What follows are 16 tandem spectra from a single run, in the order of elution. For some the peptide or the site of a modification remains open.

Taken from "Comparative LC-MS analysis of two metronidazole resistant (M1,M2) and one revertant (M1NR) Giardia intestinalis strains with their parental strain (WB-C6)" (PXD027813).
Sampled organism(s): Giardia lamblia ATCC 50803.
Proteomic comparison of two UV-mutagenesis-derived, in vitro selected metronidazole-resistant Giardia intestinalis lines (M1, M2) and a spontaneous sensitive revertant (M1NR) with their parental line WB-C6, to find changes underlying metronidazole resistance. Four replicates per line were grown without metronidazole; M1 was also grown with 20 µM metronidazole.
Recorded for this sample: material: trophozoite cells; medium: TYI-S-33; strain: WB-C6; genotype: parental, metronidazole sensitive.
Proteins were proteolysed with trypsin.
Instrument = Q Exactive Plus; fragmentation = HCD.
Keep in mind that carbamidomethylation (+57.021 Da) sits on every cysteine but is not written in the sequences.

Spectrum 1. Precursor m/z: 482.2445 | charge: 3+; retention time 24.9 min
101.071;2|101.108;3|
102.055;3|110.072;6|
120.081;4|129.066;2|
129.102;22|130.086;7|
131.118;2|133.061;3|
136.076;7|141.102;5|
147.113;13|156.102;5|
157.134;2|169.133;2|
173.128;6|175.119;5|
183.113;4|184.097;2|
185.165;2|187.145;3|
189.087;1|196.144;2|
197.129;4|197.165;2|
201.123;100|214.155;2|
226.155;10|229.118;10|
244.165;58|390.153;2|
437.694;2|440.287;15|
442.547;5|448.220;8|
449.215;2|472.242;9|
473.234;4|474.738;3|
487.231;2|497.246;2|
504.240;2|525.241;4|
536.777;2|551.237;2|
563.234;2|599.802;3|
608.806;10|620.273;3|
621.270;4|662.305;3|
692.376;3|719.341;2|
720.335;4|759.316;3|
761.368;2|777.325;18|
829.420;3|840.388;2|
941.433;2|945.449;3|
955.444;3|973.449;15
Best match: DIGSATAHHDPVPK
Assignment confidence: 95%
Next best: n/a
Peak assignments:
101.071;2 (n/a)|101.108;3 (immonium K)|
102.055;3 (n/a)|110.072;6 (immonium H)|
120.081;4 (n/a)|129.066;2 (n/a)|
129.102;22 (y1-H2O)|130.086;7 (y1-NH3)|
131.118;2 (n/a)|133.061;3 (n/a)|
136.076;7 (n/a)|141.102;5 (n/a)|
147.113;13 (y1)|156.102;5 (n/a)|
157.134;2 (n/a)|169.133;2 (int PV-CO)|
173.128;6 (n/a)|175.119;5 (n/a)|
183.113;4 (n/a)|184.097;2 (n/a)|
185.165;2 (n/a)|187.145;3 (n/a)|
189.087;1 (n/a)|196.144;2 (n/a)|
197.129;4 (int PV)|197.165;2 (n/a)|
201.123;100 (a2)|214.155;2 (n/a)|
226.155;10 (y2-H2O)|229.118;10 (b2)|
244.165;58 (y2)|390.153;2 (int HHD)|
437.694;2 (n/a)|440.287;15 (y4)|
442.547;5 (n/a)|448.220;8 (n/a)|
449.215;2 (int HDPV)|472.242;9 (n/a)|
473.234;4 (n/a)|474.738;3 (n/a)|
487.231;2 (n/a)|497.246;2 (n/a)|
504.240;2 (n/a)|525.241;4 (n/a)|
536.777;2 (y10^2)|551.237;2 (n/a)|
563.234;2 (n/a)|599.802;3 (y12-H2O^2)|
608.806;10 (y12^2)|620.273;3 (n/a)|
621.270;4 (n/a)|662.305;3 (n/a)|
692.376;3 (y6)|719.341;2 (n/a)|
720.335;4 (n/a)|759.316;3 (n/a)|
761.368;2 (n/a)|777.325;18 (n/a)|
829.420;3 (n/a)|840.388;2 (n/a)|
941.433;2 (n/a)|945.449;3 (n/a)|
955.444;3 (n/a)|973.449;15 (n/a)

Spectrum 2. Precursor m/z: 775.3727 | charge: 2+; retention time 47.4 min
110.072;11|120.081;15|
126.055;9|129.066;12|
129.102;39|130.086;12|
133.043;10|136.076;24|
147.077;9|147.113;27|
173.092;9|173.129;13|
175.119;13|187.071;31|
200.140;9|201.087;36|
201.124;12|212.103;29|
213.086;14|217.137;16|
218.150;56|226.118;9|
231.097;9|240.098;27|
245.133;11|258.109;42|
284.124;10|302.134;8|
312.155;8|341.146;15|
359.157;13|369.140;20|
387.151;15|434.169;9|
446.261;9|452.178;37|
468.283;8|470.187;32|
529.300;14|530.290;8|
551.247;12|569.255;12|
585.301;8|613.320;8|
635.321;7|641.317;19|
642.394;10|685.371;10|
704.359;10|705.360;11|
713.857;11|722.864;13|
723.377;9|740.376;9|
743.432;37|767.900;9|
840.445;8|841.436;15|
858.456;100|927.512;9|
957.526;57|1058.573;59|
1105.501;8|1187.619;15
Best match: MLEAGCAITSPNTGK
Assignment confidence: 45%
Next best: n/a
Peak assignments:
110.072;11 (n/a)|120.081;15 (n/a)|
126.055;9 (n/a)|129.066;12 (n/a)|
129.102;39 (y1-H2O)|130.086;12 (y1-NH3)|
133.043;10 (immonium C(cam))|136.076;24 (n/a)|
147.077;9 (n/a)|147.113;27 (y1)|
173.092;9 (n/a)|173.129;13 (n/a)|
175.119;13 (n/a)|187.071;31 (n/a)|
200.140;9 (n/a)|201.087;36 (n/a)|
201.124;12 (n/a)|212.103;29 (n/a)|
213.086;14 (n/a)|217.137;16 (a2)|
218.150;56 (n/a)|226.118;9 (n/a)|
231.097;9 (n/a)|240.098;27 (n/a)|
245.133;11 (b2)|258.109;42 (n/a)|
284.124;10 (n/a)|302.134;8 (n/a)|
312.155;8 (n/a)|341.146;15 (n/a)|
359.157;13 (n/a)|369.140;20 (n/a)|
387.151;15 (n/a)|434.169;9 (n/a)|
446.261;9 (n/a)|452.178;37 (n/a)|
468.283;8 (n/a)|470.187;32 (n/a)|
529.300;14 (n/a)|530.290;8 (n/a)|
551.247;12 (n/a)|569.255;12 (n/a)|
585.301;8 (y6-H2O)|613.320;8 (n/a)|
635.321;7 (n/a)|641.317;19 (n/a)|
642.394;10 (n/a)|685.371;10 (n/a)|
704.359;10 (y7)|705.360;11 (n/a)|
713.857;11 (n/a)|722.864;13 (n/a)|
723.377;9 (n/a)|740.376;9 (n/a)|
743.432;37 (n/a)|767.900;9 (n/a)|
840.445;8 (n/a)|841.436;15 (n/a)|
858.456;100 (n/a)|927.512;9 (n/a)|
957.526;57 (n/a)|1058.573;59 (n/a)|
1105.501;8 (n/a)|1187.619;15 (n/a)

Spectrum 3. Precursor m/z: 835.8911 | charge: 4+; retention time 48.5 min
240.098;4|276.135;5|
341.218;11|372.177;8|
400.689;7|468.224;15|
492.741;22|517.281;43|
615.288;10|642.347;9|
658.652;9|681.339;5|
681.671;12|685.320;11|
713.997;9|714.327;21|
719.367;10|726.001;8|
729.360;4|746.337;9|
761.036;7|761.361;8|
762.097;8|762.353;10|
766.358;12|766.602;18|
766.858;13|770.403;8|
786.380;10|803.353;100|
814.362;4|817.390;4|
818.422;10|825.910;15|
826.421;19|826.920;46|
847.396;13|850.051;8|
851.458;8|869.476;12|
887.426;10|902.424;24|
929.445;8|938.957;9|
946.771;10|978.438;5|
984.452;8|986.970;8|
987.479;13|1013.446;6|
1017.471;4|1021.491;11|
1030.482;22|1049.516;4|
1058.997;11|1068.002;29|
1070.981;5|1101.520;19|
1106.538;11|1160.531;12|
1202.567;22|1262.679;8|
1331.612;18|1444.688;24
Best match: unidentified

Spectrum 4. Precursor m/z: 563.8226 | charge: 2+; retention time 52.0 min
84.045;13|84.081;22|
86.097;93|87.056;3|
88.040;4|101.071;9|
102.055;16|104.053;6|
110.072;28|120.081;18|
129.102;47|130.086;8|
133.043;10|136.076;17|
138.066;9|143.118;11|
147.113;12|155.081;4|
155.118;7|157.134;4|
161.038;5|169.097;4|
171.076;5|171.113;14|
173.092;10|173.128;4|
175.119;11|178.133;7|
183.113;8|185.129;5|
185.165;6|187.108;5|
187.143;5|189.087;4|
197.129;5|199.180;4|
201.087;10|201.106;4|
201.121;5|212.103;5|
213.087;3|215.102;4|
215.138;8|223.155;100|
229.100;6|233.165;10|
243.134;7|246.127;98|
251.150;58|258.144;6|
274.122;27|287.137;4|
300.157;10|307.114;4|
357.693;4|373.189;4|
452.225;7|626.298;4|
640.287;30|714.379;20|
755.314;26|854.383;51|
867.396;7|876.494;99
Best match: not identified

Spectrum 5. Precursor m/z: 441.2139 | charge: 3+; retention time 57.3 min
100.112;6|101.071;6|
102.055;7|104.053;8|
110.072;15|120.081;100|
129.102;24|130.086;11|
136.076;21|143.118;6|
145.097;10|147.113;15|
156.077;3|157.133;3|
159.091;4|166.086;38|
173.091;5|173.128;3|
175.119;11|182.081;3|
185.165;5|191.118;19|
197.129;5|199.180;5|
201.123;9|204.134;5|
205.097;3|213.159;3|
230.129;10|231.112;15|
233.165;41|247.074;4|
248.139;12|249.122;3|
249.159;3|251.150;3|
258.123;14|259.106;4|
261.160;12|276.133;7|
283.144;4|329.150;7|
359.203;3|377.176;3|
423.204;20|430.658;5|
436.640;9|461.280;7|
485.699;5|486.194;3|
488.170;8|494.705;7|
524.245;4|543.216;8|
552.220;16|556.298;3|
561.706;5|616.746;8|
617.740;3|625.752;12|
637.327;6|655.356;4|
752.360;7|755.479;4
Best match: no reliable match

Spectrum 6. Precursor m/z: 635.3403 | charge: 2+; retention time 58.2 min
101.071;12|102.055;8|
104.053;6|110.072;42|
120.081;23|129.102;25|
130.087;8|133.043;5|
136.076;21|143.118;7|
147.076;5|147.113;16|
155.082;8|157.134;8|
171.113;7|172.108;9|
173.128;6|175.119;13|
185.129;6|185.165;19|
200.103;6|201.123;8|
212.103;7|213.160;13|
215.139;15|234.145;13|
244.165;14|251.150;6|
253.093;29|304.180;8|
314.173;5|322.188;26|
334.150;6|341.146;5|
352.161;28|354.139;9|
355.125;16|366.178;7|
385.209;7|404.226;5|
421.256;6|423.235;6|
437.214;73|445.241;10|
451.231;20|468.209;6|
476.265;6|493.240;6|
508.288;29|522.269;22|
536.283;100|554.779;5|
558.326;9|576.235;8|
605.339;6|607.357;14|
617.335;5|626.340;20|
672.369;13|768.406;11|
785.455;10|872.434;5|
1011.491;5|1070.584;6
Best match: QAGDLLNIGGSPK
Assignment confidence: 90%
Next best: n/a
Peak assignments:
101.071;12 (a1)|102.055;8 (n/a)|
104.053;6 (n/a)|110.072;42 (n/a)|
120.081;23 (n/a)|129.102;25 (y1-H2O)|
130.087;8 (y1-NH3)|133.043;5 (n/a)|
136.076;21 (n/a)|143.118;7 (n/a)|
147.076;5 (n/a)|147.113;16 (y1)|
155.082;8 (n/a)|157.134;8 (n/a)|
171.113;7 (n/a)|172.108;9 (a2)|
173.128;6 (n/a)|175.119;13 (n/a)|
185.129;6 (n/a)|185.165;19 (n/a)|
200.103;6 (b2)|201.123;8 (n/a)|
212.103;7 (n/a)|213.160;13 (n/a)|
215.139;15 (n/a)|234.145;13 (n/a)|
244.165;14 (y2)|251.150;6 (n/a)|
253.093;29 (n/a)|304.180;8 (n/a)|
314.173;5 (y3-NH3)|322.188;26 (n/a)|
334.150;6 (n/a)|341.146;5 (n/a)|
352.161;28 (n/a)|354.139;9 (b4-H2O)|
355.125;16 (b4-NH3)|366.178;7 (n/a)|
385.209;7 (n/a)|404.226;5 (n/a)|
421.256;6 (n/a)|423.235;6 (n/a)|
437.214;73 (n/a)|445.241;10 (y5)|
451.231;20 (n/a)|468.209;6 (b5-NH3)|
476.265;6 (n/a)|493.240;6 (n/a)|
508.288;29 (n/a)|522.269;22 (n/a)|
536.283;100 (n/a)|554.779;5 (n/a)|
558.326;9 (y6)|576.235;8 (n/a)|
605.339;6 (n/a)|607.357;14 (n/a)|
617.335;5 (n/a)|626.340;20 (precursor-H2O^2)|
672.369;13 (y7)|768.406;11 (n/a)|
785.455;10 (y8)|872.434;5 (n/a)|
1011.491;5 (n/a)|1070.584;6 (y11)

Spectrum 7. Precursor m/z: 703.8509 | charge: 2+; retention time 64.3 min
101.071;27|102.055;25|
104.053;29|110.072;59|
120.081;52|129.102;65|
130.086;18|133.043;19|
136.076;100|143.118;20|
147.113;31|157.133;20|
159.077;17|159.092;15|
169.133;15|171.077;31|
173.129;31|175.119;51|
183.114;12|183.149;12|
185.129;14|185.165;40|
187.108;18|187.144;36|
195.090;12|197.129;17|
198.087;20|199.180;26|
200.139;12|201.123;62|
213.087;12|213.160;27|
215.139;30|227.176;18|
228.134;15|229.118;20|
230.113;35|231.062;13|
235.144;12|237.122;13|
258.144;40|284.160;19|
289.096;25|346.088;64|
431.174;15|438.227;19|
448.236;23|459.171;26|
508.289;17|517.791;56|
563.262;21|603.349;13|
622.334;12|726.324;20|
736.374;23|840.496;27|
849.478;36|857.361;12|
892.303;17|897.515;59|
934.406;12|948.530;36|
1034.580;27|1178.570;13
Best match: DDDIVINGQVYR
Assignment confidence: 85%
Next best: n/a
Peak assignments:
101.071;27 (immonium Q)|102.055;25 (n/a)|
104.053;29 (n/a)|110.072;59 (n/a)|
120.081;52 (n/a)|129.102;65 (n/a)|
130.086;18 (n/a)|133.043;19 (n/a)|
136.076;100 (immonium Y)|143.118;20 (n/a)|
147.113;31 (n/a)|157.133;20 (n/a)|
159.077;17 (n/a)|159.092;15 (n/a)|
169.133;15 (n/a)|171.077;31 (n/a)|
173.129;31 (n/a)|175.119;51 (y1)|
183.114;12 (n/a)|183.149;12 (n/a)|
185.129;14 (n/a)|185.165;40 (n/a)|
187.108;18 (n/a)|187.144;36 (n/a)|
195.090;12 (n/a)|197.129;17 (n/a)|
198.087;20 (n/a)|199.180;26 (n/a)|
200.139;12 (n/a)|201.123;62 (n/a)|
213.087;12 (n/a)|213.160;27 (n/a)|
215.139;30 (n/a)|227.176;18 (n/a)|
228.134;15 (n/a)|229.118;20 (n/a)|
230.113;35 (n/a)|231.062;13 (b2)|
235.144;12 (n/a)|237.122;13 (n/a)|
258.144;40 (n/a)|284.160;19 (n/a)|
289.096;25 (n/a)|346.088;64 (b3)|
431.174;15 (a4)|438.227;19 (n/a)|
448.236;23 (n/a)|459.171;26 (b4)|
508.289;17 (n/a)|517.791;56 (n/a)|
563.262;21 (n/a)|603.349;13 (n/a)|
622.334;12 (y5)|726.324;20 (n/a)|
736.374;23 (y6)|840.496;27 (n/a)|
849.478;36 (n/a)|857.361;12 (n/a)|
892.303;17 (n/a)|897.515;59 (n/a)|
934.406;12 (n/a)|948.530;36 (y8)|
1034.580;27 (n/a)|1178.570;13 (n/a)
Likely also present: SIGIHGPVELLNR, charge 2, m/z 702.90; its peaks: b2 201.123, b3 258.144, b5 508.289, y7 840.496, y8 897.515, y9 1034.580

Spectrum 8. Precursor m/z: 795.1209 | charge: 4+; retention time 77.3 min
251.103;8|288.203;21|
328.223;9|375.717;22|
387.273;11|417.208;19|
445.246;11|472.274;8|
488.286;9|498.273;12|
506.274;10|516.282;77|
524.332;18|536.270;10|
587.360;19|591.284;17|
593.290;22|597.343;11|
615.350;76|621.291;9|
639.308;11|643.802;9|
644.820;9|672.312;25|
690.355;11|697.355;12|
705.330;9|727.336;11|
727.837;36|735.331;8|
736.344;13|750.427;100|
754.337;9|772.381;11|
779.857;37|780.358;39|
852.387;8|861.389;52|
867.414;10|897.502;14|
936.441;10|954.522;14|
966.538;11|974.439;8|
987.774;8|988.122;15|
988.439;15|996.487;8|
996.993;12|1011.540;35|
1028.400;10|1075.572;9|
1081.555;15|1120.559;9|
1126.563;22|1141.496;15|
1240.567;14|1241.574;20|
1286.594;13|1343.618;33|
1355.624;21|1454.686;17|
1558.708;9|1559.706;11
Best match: unknown

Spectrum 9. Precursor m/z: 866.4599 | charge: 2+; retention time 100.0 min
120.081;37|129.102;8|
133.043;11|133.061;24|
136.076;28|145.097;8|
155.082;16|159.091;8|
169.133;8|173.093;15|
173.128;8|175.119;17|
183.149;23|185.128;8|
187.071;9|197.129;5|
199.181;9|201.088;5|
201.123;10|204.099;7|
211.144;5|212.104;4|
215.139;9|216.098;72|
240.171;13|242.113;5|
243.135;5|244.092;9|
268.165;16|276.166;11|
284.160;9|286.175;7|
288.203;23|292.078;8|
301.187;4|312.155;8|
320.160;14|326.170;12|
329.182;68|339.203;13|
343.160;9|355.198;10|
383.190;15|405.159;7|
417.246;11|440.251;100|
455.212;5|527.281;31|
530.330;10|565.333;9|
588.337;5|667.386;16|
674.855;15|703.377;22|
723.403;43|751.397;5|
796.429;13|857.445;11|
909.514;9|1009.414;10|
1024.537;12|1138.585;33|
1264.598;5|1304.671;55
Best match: TNIVPLDEVYALAADK
Assignment confidence: 75%
Next best: n/a
Peak assignments:
120.081;37 (n/a)|129.102;8 (y1-H2O)|
133.043;11 (n/a)|133.061;24 (n/a)|
136.076;28 (immonium Y)|145.097;8 (n/a)|
155.082;16 (n/a)|159.091;8 (n/a)|
169.133;8 (n/a)|173.093;15 (n/a)|
173.128;8 (n/a)|175.119;17 (n/a)|
183.149;23 (n/a)|185.128;8 (n/a)|
187.071;9 (n/a)|197.129;5 (n/a)|
199.181;9 (n/a)|201.088;5 (n/a)|
201.123;10 (n/a)|204.099;7 (n/a)|
211.144;5 (n/a)|212.104;4 (n/a)|
215.139;9 (n/a)|216.098;72 (b2)|
240.171;13 (n/a)|242.113;5 (n/a)|
243.135;5 (n/a)|244.092;9 (n/a)|
268.165;16 (n/a)|276.166;11 (n/a)|
284.160;9 (n/a)|286.175;7 (n/a)|
288.203;23 (n/a)|292.078;8 (n/a)|
301.187;4 (a3)|312.155;8 (b3-NH3)|
320.160;14 (n/a)|326.170;12 (int PLD)|
329.182;68 (b3)|339.203;13 (n/a)|
343.160;9 (n/a)|355.198;10 (n/a)|
383.190;15 (n/a)|405.159;7 (n/a)|
417.246;11 (n/a)|440.251;100 (n/a)|
455.212;5 (int PLDE)|527.281;31 (n/a)|
530.330;10 (n/a)|565.333;9 (n/a)|
588.337;5 (y6)|667.386;16 (n/a)|
674.855;15 (n/a)|703.377;22 (n/a)|
723.403;43 (n/a)|751.397;5 (y7)|
796.429;13 (n/a)|857.445;11 (n/a)|
909.514;9 (n/a)|1009.414;10 (n/a)|
1024.537;12 (n/a)|1138.585;33 (n/a)|
1264.598;5 (n/a)|1304.671;55 (y12)

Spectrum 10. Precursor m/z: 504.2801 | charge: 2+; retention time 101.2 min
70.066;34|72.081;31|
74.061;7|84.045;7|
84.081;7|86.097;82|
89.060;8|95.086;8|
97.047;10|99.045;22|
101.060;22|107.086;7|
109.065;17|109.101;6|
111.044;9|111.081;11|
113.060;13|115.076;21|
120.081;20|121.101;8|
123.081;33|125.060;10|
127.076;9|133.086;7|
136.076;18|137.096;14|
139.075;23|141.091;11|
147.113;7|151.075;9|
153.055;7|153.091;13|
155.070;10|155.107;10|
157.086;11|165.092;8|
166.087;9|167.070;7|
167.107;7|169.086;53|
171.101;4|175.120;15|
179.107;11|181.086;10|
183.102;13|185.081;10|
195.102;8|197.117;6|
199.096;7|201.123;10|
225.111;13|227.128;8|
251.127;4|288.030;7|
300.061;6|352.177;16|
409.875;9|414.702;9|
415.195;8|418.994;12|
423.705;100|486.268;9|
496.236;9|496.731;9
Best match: unidentified

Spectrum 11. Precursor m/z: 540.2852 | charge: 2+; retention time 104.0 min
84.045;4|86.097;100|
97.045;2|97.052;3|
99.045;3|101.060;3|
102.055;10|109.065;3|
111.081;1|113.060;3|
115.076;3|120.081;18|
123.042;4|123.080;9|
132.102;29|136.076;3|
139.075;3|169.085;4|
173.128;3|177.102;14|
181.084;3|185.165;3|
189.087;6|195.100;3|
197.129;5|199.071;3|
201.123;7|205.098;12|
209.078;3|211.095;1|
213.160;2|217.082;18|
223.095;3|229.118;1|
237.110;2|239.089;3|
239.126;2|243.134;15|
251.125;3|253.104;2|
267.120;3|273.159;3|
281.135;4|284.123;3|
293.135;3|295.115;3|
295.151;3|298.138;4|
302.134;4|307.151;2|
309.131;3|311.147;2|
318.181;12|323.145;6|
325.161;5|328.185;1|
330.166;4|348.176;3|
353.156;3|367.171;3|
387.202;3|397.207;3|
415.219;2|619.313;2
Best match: GFIVDSISEL
Assignment confidence: 50%
Next best: n/a
Peak assignments:
84.045;4 (immonium E-H2O)|86.097;100 (immonium L/I)|
97.045;2 (n/a)|97.052;3 (n/a)|
99.045;3 (n/a)|101.060;3 (n/a)|
102.055;10 (immonium E)|109.065;3 (n/a)|
111.081;1 (n/a)|113.060;3 (n/a)|
115.076;3 (n/a)|120.081;18 (immonium F)|
123.042;4 (n/a)|123.080;9 (n/a)|
132.102;29 (y1)|136.076;3 (n/a)|
139.075;3 (n/a)|169.085;4 (n/a)|
173.128;3 (int SI-CO)|177.102;14 (a2)|
181.084;3 (n/a)|185.165;3 (int IV-CO)|
189.087;6 (int SE-CO)|195.100;3 (n/a)|
197.129;5 (n/a)|199.071;3 (int SE-H2O)|
201.123;7 (int SI)|205.098;12 (b2)|
209.078;3 (n/a)|211.095;1 (n/a)|
213.160;2 (int IV)|217.082;18 (int SE)|
223.095;3 (n/a)|229.118;1 (n/a)|
237.110;2 (n/a)|239.089;3 (n/a)|
239.126;2 (n/a)|243.134;15 (y2-H2O)|
251.125;3 (n/a)|253.104;2 (n/a)|
267.120;3 (n/a)|273.159;3 (n/a)|
281.135;4 (n/a)|284.123;3 (int VDS-H2O)|
293.135;3 (n/a)|295.115;3 (n/a)|
295.151;3 (n/a)|298.138;4 (n/a)|
302.134;4 (int VDS)|307.151;2 (n/a)|
309.131;3 (n/a)|311.147;2 (n/a)|
318.181;12 (b3)|323.145;6 (n/a)|
325.161;5 (n/a)|328.185;1 (int IVD)|
330.166;4 (y3-H2O)|348.176;3 (y3)|
353.156;3 (n/a)|367.171;3 (n/a)|
387.202;3 (n/a)|397.207;3 (n/a)|
415.219;2 (int IVDS)|619.313;2 (b6)

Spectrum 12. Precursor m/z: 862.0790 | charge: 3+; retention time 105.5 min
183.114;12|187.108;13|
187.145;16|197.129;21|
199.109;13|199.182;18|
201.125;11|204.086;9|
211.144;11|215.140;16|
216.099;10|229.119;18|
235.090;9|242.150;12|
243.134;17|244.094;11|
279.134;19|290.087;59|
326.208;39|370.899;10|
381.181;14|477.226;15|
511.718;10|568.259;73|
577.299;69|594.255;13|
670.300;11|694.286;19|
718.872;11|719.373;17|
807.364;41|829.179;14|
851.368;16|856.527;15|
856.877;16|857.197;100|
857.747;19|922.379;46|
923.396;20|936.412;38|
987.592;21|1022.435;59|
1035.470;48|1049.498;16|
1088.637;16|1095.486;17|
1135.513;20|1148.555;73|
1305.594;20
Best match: [Acetyl]-AQHGSAEGAGNLSTLILDDDPFDAK
Assignment confidence: 90%
Next best: n/a
Peak assignments:
183.114;12 (n/a)|187.108;13 (n/a)|
187.145;16 (int TL-CO)|197.129;21 (int TL-H2O)|
199.109;13 (n/a)|199.182;18 (n/a)|
201.125;11 (y2-NH3)|204.086;9 (n/a)|
211.144;11 (n/a)|215.140;16 (int TL)|
216.099;10 (int GSA)|229.119;18 (int LD)|
235.090;9 (n/a)|242.150;12 (n/a)|
243.134;17 (n/a)|244.094;11 (n/a)|
279.134;19 (n/a)|290.087;59 (n/a)|
326.208;39 (n/a)|370.899;10 (n/a)|
381.181;14 (n/a)|477.226;15 (n/a)|
511.718;10 (b11^2)|568.259;73 (b12^2)|
577.299;69 (y5)|594.255;13 (b6)|
670.300;11 (n/a)|694.286;19 (n/a)|
718.872;11 (n/a)|719.373;17 (n/a)|
807.364;41 (y7)|829.179;14 (n/a)|
851.368;16 (b9)|856.527;15 (n/a)|
856.877;16 (n/a)|857.197;100 (n/a)|
857.747;19 (n/a)|922.379;46 (y8)|
923.396;20 (n/a)|936.412;38 (n/a)|
987.592;21 (n/a)|1022.435;59 (b11)|
1035.470;48 (y9)|1049.498;16 (n/a)|
1088.637;16 (n/a)|1095.486;17 (n/a)|
1135.513;20 (b12)|1148.555;73 (y10)|
1305.594;20 (b14-H2O)

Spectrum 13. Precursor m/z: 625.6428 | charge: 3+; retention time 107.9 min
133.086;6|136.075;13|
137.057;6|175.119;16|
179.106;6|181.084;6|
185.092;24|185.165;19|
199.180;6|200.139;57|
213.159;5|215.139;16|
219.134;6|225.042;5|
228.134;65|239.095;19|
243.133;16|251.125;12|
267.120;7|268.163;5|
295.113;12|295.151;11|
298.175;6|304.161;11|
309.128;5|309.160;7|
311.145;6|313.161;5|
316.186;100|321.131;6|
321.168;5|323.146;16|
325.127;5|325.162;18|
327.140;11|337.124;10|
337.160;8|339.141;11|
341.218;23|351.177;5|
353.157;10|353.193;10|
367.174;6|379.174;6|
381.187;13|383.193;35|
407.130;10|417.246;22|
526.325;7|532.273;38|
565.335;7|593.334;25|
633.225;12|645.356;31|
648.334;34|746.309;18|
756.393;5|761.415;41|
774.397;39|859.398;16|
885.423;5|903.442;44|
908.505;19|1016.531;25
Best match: unassigned

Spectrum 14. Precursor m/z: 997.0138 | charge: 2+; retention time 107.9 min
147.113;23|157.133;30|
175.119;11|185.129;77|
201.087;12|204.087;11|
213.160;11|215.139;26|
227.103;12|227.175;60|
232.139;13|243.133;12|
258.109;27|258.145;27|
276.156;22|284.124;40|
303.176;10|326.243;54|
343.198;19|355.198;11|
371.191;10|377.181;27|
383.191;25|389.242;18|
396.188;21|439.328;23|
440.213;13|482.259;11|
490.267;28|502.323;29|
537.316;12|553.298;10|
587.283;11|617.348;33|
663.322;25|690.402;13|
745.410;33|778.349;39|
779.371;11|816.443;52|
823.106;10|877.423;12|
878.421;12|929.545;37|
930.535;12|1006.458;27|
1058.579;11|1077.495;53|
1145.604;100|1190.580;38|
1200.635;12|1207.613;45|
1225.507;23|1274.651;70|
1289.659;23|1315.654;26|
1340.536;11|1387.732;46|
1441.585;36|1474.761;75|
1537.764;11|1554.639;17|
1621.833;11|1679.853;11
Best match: not identified

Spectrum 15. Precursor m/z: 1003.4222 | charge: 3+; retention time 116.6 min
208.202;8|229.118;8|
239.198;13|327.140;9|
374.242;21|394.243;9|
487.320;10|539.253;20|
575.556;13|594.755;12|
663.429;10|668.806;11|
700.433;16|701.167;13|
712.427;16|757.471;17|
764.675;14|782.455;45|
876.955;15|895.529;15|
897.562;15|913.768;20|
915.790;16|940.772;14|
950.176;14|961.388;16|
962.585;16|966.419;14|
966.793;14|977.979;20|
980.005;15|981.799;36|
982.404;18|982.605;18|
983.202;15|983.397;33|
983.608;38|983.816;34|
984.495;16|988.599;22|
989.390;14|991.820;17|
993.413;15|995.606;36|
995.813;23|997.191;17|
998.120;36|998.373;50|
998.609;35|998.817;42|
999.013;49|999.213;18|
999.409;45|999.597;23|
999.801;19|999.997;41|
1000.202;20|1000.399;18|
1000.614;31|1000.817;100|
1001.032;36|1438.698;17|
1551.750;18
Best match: no confident match

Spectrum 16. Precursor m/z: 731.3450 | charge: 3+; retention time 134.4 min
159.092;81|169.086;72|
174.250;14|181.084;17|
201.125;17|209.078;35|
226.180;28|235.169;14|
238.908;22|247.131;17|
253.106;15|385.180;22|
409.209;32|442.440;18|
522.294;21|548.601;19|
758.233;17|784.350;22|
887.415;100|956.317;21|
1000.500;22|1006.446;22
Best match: SGDGLYQGLDWLSDYIFDK
Assignment confidence: 90%
Next best: n/a
Peak assignments:
159.092;81 (immonium W)|169.086;72 (n/a)|
174.250;14 (n/a)|181.084;17 (n/a)|
201.125;17 (int LS)|209.078;35 (n/a)|
226.180;28 (n/a)|235.169;14 (n/a)|
238.908;22 (n/a)|247.131;17 (n/a)|
253.106;15 (n/a)|385.180;22 (n/a)|
409.209;32 (y3)|442.440;18 (n/a)|
522.294;21 (y4)|548.601;19 (n/a)|
758.233;17 (n/a)|784.350;22 (n/a)|
887.415;100 (y7)|956.317;21 (n/a)|
1000.500;22 (y8)|1006.446;22 (b10)